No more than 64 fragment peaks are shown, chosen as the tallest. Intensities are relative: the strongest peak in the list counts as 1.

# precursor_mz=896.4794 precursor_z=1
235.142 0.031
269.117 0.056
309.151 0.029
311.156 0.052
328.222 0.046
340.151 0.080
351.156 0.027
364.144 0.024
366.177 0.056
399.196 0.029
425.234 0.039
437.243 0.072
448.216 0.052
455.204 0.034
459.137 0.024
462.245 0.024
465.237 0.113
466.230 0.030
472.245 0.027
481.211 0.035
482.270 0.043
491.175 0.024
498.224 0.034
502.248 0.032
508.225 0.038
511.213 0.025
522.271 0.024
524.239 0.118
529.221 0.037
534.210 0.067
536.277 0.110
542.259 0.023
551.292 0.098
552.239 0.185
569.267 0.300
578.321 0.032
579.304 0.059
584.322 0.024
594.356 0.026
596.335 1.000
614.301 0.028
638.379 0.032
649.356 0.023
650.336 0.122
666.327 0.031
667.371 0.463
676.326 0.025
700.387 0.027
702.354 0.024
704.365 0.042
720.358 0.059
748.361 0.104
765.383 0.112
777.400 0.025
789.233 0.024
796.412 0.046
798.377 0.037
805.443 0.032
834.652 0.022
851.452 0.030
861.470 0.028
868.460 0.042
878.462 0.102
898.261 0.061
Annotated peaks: 328.222 is y3 +PVL, 596.335 is y6 +PGN, 667.371 is y7 +A, 569.267 is b6, 666.327 is b7 +P, 765.383 is b8 +V, 425.234 is y4-NH3, 482.270 is y5-NH3, 579.304 is y6-NH3, 650.336 is y7-NH3, 552.239 is b6-NH3, 748.361 is b8-NH3, 878.462 is parent-H2O, 366.177 is internal-PGNP, 465.237 is internal-PGNPV
Possible identities:
1) TQAPGNPVL	high
Calculated mass: 895.4763 Da | Mass error: -4.7 ppm | Intensity explained: 59% | Backbone bonds with an ion: 5 of 8 | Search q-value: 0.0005 | Species: Homo sapiens | Measured neutral mass: 895.472 Da | Residues the ladder does not order: T1-Q2, P4-N6

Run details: Taxon: Homo sapiens. Experimental condition: material: pleural effusion cells; clinical group: epithelioid malignant pleural mesothelioma; extract: HLA class I peptides (W6/32 immunoprecipitation). Protease digestion: not performed. The measurements were made on Bruker Daltonics timsTOF series.